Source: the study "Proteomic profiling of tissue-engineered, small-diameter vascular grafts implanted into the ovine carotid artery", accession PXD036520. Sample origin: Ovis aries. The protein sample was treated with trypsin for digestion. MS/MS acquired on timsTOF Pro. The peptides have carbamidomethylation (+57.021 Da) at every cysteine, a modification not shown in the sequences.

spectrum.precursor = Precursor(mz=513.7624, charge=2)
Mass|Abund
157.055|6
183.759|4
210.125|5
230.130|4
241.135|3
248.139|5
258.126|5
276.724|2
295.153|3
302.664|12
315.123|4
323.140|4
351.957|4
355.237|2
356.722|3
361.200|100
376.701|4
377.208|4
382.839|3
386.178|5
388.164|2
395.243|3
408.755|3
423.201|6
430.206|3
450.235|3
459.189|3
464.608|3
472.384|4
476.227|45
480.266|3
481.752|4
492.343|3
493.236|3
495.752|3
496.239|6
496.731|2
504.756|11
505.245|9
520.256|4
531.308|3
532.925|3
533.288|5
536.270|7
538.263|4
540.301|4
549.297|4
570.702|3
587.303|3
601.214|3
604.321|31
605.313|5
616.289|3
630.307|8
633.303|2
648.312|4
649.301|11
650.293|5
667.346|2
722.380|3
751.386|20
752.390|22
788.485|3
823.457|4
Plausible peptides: {"QFFKDWR": "highly likely"}
Modifications: none
Theoretical neutral mass: 1025.5083 Da
Bond coverage: 4 of 6
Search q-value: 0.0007
Residues whose order the peaks leave open: Q1-F2, W6-R7
Fragment ions:
y(2): 361.200
y(3): 476.227
y(4): 604.321
y(5): 751.386
y(4) 2+: 302.664
precursor-H2O 2+: 504.756
b(5)-NH3: 649.301
precursor-NH3 2+: 505.245
b(3): 423.201
b(4)-H2O: 533.288
b(2)-H2O: 258.126
a(2): 248.139
internal FFKD: 538.263
b(5)-H2O: 648.312
y(4)-NH3: 587.303
internal KDW: 430.206